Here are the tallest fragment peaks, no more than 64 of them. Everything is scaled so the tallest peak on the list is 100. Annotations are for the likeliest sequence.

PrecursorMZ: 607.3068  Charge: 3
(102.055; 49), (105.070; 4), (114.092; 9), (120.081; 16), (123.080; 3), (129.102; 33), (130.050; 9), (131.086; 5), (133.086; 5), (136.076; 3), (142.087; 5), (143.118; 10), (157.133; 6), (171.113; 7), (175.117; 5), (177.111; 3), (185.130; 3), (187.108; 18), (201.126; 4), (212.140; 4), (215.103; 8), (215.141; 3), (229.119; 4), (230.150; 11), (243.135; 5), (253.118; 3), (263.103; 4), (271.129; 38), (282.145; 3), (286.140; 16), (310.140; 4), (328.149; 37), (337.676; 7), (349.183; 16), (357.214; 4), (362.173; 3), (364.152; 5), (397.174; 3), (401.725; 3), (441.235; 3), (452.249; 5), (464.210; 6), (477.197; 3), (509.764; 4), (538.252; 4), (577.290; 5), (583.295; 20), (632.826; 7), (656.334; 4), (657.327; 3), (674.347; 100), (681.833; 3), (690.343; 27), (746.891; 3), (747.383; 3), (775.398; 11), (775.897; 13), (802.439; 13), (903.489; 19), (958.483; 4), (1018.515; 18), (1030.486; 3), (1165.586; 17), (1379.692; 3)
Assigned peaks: imm. E 102.055, a1 114.092, imm. F 120.081, b1 142.087, int. GI-CO 143.118, int. GI 171.113, y1 175.117, int. DV-CO 187.108, int. TK-H2O 212.140, int. DV 215.103, int. ID 229.119, int. TK 230.150, a2 243.135, b2-H2O 253.118, int. FD 263.103, b2 271.129, int. GID 286.140, b3-H2O 310.140, b3 328.149, y6²⁺ 337.676, y3 349.183, int. DVF 362.173, int. FDT 364.152, y7²⁺ 401.725, b4 441.235, y8²⁺ 452.249, y4 464.210, int. DVFD 477.197, y9²⁺ 509.764, b5-H2O 538.252, y5 577.290, y10²⁺ 583.295, y11²⁺ 632.826, y6-H2O 656.334, y6-NH3 657.327, y6 674.347, y12-NH3²⁺ 681.833, y12²⁺ 690.343, y13²⁺ 746.891, y14²⁺ 775.398, y14²⁺+i 775.897, y7 802.439, y8 903.489, y9 1018.515, y10 1165.586, y12 1379.692
Likeliest peptide: (+27.99)-LEGIDVFDTKPLDSSR (70%)
Measured neutral mass: 1818.899 Da

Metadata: The sample originates from Saccharomyces cerevisiae. Conditions of this sample: material: mitochondria. Protease: trypsin. Which instrument? Orbitrap Exploris 480.